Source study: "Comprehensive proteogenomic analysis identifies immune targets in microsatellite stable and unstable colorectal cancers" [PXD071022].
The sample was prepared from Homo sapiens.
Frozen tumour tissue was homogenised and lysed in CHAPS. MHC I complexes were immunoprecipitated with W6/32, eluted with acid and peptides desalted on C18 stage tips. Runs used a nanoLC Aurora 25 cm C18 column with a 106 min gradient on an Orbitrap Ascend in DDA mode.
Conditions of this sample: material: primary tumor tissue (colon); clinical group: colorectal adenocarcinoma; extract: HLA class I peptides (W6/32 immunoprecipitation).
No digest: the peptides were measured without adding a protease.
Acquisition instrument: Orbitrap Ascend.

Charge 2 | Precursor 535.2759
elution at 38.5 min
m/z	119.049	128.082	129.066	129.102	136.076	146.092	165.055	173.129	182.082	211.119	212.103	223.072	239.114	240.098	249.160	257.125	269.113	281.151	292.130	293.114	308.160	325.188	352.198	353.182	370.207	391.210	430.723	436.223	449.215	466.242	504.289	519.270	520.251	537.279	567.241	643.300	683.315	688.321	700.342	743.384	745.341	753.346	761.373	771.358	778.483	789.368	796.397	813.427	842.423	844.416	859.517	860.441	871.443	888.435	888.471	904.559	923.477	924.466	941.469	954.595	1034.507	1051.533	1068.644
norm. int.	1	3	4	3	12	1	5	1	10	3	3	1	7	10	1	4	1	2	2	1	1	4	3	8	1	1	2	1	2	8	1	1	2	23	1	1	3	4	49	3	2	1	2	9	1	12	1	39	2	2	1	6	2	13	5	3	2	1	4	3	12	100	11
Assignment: QQIYARQY
Confidence: very high
PTMs: none
Elemental formula: C48H72N14O14
Theoretical neutral mass: 1068.5352 Da
Matched intensity: 47%
Bond coverage: 5 of 7
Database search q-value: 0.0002
From protein: Homocysteine-responsive endoplasmic reticulum-resident ubiquitin-like domain member 1 protein (HERPUD1, Q15011)
Position in protein: 174-181
Protein's organism: Homo sapiens
Stretches of unproven order: R6-Q7
Ions assigned:
mz,ion
136.076,Imm-Y
182.082,y1
239.114,b2-18
240.098,b2-17
257.125,b2
292.130,y2-18
293.114,y2-17
352.198,b3-18
353.182,b3-17
370.207,b3
391.210,internal-YAR
436.223,b7-17^2
449.215,y3-17
466.242,y3
519.270,y4-18
520.251,y4-17
537.279,y4
683.315,y5-17
700.342,y5
743.384,b6-17
796.397,y6-17
813.427,y6
871.443,b7-17
888.471,b7
924.466,y7-17